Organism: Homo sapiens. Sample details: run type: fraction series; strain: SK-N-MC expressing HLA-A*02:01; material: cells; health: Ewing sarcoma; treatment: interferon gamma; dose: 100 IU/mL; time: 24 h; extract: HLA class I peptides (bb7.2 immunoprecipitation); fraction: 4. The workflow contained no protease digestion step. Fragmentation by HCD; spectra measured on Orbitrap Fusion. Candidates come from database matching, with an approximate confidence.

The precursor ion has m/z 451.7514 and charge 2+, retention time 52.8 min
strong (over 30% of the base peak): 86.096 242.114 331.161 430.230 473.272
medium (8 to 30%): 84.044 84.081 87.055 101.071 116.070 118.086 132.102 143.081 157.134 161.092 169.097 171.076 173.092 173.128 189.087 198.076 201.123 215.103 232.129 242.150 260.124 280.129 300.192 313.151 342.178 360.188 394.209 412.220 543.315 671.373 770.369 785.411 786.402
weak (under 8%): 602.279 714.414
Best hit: STAAVIQNV - very high
Calculated monoisotopic mass: 901.4869 Da | Backbone bonds with an ion: 7 of 8 | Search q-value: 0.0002 | Protein: Nuclear factor related to kappa-B-binding protein (NFRKB, Q6P4R8) | Taxon: Homo sapiens | Measured neutral mass: 901.488 Da
Interpreted peaks:
mz,ion
84.044,imm(Q-NH3)
86.096,imm(L/I)
87.055,imm(N)
101.071,imm(Q)
118.086,y1
143.081,internal AA
161.092,a2
171.076,b2-H2O
173.092,internal TA
189.087,b2
215.103,y2-NH3
232.129,y2
242.114,b3-H2O
242.150,internal IQ
260.124,b3
313.151,b4-H2O
331.161,b4
342.178,y3-H2O
360.188,y3
412.220,b5-H2O
430.230,b5
473.272,y4
543.315,b6
671.373,b7
714.414,y7
785.411,b8